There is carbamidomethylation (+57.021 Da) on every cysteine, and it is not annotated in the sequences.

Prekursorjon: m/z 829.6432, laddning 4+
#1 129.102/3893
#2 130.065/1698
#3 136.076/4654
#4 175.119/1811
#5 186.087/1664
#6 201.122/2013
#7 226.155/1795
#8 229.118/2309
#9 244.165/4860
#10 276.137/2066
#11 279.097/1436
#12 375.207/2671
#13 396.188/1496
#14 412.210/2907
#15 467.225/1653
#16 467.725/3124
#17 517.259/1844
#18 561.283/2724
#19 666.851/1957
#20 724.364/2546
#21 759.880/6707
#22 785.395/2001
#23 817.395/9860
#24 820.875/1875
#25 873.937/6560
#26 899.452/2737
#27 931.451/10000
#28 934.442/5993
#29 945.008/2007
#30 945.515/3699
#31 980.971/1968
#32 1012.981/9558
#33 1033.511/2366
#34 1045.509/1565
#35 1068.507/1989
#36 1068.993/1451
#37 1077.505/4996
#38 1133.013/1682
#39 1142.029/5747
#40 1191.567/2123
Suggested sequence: M(+15.99)KVWTSGQVEEYDLDADDINSRVEM(+15.99)KPK (prob. 99%)
Modifications: oxidation on M1 and oxidation on M25 | Error: +0.1 ppm | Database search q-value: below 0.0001 | Source protein: Aquaporin-1 (Aqp1, Q02013) | Residues: 242-269 | Organism: Mus musculus | Order not shown by the fragments: M1-K2, T5-Q8, D18-K26, P27-K28
Marked peaks: y1-H2O at 129.102, immonium Y at 136.076, GQ internal at 186.087, VE-CO internal at 201.122, y2-H2O at 226.155, VE internal at 229.118, y2 at 244.165, b2 at 276.137, YD internal at 279.097, b3 at 375.207, b8++ at 467.725, b9++ at 517.259, b4 at 561.283, y11++ at 666.851, y12++ at 724.364, y13++ at 759.880, y14-CH4SO++ at 785.395, y14++ at 817.395, y15++ at 873.937, y16-CH4SO++ at 899.452, y16++ at 931.451, b8 at 934.442, y17++ at 1012.981, b9 at 1033.511, y18-CH4SO++ at 1045.509, y18-H2O++ at 1068.507, y18-NH3++ at 1068.993, y18++ at 1077.505, y19-H2O++ at 1133.013, y19++ at 1142.029, y20++ at 1191.567

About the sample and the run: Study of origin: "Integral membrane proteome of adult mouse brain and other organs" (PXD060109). In terms of species, the sample is from Mus musculus. Conditions of this sample: genotype: wild type; material: lung; extract: integral membrane fraction (carbonate-extracted); time: adult. The proteins had been digested by trypsin.